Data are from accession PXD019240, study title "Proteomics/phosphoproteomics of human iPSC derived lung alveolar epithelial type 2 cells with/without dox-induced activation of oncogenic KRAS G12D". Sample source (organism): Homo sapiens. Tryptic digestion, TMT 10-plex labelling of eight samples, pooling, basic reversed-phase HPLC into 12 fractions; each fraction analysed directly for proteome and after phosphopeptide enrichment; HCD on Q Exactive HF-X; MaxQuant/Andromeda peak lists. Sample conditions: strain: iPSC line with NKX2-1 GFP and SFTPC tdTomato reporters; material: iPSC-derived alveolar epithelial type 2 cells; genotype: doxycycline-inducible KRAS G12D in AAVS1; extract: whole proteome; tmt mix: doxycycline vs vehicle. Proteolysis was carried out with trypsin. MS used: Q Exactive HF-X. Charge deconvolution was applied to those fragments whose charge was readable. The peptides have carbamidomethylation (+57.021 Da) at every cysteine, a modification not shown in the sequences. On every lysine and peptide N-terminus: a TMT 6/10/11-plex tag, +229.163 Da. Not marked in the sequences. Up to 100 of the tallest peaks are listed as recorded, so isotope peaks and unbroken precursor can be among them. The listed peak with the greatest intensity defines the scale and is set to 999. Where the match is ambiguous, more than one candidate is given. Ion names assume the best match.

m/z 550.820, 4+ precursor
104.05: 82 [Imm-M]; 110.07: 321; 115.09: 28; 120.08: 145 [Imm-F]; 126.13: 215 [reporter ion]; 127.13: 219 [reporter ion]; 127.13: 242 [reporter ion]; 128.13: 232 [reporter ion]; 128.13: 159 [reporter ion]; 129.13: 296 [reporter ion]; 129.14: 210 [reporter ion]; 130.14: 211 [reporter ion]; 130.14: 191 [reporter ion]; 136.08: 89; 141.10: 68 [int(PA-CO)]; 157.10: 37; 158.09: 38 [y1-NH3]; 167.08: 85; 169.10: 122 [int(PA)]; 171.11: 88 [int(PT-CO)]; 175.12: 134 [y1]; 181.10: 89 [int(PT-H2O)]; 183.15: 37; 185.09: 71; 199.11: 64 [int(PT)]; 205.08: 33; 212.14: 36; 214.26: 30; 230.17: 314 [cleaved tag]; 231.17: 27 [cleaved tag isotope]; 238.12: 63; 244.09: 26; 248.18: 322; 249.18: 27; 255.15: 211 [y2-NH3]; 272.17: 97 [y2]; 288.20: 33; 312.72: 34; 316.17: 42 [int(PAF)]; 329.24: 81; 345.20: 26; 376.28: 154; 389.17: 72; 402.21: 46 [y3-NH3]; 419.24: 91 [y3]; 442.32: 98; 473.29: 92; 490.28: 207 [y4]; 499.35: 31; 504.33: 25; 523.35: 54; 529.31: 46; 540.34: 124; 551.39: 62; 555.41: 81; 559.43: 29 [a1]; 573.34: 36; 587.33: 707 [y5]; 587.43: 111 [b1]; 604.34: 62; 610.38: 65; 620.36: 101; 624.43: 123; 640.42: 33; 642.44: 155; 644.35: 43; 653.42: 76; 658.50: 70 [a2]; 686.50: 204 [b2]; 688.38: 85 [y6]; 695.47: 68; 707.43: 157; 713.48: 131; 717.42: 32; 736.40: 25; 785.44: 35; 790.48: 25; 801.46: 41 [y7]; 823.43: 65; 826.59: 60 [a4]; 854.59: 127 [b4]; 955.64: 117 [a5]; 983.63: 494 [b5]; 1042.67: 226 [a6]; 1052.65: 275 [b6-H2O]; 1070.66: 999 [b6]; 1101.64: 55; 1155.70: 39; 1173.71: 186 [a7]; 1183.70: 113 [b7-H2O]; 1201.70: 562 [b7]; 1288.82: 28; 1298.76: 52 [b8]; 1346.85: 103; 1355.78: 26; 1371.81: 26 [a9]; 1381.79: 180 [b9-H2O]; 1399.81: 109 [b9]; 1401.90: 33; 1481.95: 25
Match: KVPAESMPTLTPAFPR
Estimated probability: 0.99
Modifications: only the fixed ones | Formula: C95[13C]8H168N22[15N]2O26S | Protein match: Lysine-specific demethylase 3B (KDM3B, Q7LBC6) | Residues: 592-607 | Species: Homo sapiens | Residues the ladder does not order: P3-A4